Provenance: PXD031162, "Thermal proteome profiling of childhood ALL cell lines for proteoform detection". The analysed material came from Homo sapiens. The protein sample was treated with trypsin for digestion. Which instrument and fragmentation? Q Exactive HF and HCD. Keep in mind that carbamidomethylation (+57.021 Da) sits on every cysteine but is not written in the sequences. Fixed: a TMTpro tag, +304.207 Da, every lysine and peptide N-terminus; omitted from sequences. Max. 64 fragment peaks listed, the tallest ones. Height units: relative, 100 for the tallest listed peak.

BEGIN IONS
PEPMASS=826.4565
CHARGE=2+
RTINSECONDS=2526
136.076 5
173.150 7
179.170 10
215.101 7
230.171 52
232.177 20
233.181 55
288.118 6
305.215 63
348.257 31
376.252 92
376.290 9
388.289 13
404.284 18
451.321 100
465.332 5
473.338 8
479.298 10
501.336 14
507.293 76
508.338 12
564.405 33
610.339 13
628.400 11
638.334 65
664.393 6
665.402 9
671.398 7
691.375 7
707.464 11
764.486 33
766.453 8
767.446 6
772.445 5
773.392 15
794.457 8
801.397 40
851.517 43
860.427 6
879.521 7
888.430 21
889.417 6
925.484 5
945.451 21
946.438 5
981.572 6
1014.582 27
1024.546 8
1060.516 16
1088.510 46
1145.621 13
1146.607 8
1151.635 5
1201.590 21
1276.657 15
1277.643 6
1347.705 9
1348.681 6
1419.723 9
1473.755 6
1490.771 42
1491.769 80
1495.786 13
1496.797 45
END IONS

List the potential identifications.
AMMYSGE[Methyl]LK (0.90)

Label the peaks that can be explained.
136.08 -> imm Y | 288.12 -> int(SGE[Methyl]) | 305.22 -> intact tag | 348.26 -> a1 | 376.25 -> b1 | 451.32 -> y1 | 479.30 -> a2 | 507.29 -> b2 | 564.41 -> y2 | 610.34 -> a3 | 638.33 -> b3 | 707.46 -> y3 | 764.49 -> y4 | 801.40 -> b4 | 851.52 -> y5 | 888.43 -> b5 | 945.45 -> b6 | 1014.58 -> y6 | 1060.52 -> a7 | 1088.51 -> b7 | 1145.62 -> y7 | 1201.59 -> b8 | 1276.66 -> y8